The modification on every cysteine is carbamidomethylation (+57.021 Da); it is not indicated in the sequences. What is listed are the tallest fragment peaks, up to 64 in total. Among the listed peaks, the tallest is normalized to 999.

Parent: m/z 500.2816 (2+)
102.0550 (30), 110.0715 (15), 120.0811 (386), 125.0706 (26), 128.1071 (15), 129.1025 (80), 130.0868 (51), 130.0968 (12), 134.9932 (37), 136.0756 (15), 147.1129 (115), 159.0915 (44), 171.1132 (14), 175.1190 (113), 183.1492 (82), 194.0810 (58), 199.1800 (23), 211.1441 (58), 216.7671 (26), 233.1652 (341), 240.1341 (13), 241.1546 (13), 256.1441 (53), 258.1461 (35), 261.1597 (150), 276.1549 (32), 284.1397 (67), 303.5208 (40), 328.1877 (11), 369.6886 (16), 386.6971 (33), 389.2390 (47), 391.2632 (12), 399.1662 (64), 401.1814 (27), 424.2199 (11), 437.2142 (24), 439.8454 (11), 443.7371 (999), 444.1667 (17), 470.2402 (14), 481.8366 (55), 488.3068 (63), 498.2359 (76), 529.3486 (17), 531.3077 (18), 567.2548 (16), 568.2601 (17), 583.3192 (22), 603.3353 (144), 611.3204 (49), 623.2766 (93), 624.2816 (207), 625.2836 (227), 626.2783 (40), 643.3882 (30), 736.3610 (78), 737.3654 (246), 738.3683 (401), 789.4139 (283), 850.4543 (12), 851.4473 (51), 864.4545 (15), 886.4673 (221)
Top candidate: IPWDVLEK
Conf.: 99%
Modified residues: none
Formula: C48H74N10O13
Calculated monoisotopic mass: 998.5437 Da
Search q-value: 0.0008
Protein match: GMP synthase [glutamine-hydrolyzing] (guaA, A0A3D9I152)
Measured neutral mass: 998.549 Da
Peaks accounted for: imm E = 102.0550, y1-H2O = 129.1025, y1-NH3 = 130.0868, y1 = 147.1129, imm W = 159.0915, a2 = 183.1492, b2 = 211.1441, internal PW-CO = 256.1441, y2-H2O = 258.1461, y2 = 276.1549, internal PW = 284.1397, internal DVL = 328.1877, y6-NH3^2 = 386.6971, y3 = 389.2390, internal PWD = 399.1662, internal WDV = 401.1814, y7^2 = 443.7371, y4 = 488.3068, internal PWDV = 498.2359, y5 = 603.3353, b5 = 611.3204, y6 = 789.4139, y7 = 886.4673

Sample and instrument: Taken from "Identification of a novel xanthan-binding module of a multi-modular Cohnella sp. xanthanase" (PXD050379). Species: Cohnella sp. Recorded for this sample: strain: 56 VKM B-36720; genome: JAZDQE000000000; material: culture supernatant (secretome); extract: in-gel tryptic digest. Proteins were digested with trypsin. These are HCD spectra acquired on Q Exactive HF.